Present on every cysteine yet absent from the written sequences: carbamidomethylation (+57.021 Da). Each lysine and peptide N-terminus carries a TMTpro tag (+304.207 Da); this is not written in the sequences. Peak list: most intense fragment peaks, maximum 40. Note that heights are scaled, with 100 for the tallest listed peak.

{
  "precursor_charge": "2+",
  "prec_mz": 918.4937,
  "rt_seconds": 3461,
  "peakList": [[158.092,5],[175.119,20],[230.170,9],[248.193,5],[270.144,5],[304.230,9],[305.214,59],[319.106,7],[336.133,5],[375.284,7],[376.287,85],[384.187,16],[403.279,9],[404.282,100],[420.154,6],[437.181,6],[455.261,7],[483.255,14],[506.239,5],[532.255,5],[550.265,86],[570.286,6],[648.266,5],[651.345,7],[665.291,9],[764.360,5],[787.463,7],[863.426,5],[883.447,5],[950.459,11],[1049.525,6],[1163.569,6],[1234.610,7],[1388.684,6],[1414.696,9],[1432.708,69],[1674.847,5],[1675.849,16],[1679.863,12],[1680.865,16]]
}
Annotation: none made
First choice: not identified

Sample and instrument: Origin (species): Homo sapiens. The sample: strain: PC3; fraction: 8. Digested with trypsin. Measured on Q Exactive (HCD).